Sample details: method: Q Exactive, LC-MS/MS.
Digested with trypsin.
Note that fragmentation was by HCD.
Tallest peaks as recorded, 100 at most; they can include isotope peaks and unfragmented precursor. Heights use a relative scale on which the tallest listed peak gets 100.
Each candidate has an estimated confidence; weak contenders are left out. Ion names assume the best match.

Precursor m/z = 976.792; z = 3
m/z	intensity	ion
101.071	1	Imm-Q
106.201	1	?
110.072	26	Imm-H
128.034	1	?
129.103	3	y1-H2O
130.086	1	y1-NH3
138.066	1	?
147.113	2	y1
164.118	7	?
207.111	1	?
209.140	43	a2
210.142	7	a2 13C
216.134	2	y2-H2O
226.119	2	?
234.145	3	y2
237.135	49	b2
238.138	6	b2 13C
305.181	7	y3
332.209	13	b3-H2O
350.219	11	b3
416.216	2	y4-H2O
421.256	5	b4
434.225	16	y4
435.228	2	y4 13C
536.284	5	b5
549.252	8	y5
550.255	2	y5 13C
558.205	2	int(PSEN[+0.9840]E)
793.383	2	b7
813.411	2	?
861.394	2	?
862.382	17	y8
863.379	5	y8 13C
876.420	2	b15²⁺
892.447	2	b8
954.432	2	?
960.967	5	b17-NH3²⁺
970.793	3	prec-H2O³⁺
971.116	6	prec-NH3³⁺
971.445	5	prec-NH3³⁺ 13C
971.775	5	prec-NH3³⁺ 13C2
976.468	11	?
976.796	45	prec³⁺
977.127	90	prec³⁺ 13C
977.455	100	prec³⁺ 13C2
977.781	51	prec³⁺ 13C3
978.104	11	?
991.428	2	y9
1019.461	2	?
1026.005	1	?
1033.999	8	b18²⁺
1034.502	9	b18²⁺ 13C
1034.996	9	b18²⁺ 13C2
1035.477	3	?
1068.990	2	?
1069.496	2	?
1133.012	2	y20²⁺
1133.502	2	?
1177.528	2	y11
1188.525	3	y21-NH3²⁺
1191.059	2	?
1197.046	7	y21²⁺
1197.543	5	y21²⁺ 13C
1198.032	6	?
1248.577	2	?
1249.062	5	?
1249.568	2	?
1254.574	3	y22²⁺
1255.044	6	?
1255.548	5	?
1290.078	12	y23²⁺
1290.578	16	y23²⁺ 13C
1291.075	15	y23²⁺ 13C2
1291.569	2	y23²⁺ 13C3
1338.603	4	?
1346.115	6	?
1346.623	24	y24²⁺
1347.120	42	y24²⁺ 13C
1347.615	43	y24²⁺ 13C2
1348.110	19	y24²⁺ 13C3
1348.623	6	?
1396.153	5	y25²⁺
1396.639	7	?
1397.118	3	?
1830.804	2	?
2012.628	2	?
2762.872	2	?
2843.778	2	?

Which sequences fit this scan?
#1 HVIADQEVMETNRVESVEPSEN[+0.9840]EASK 99%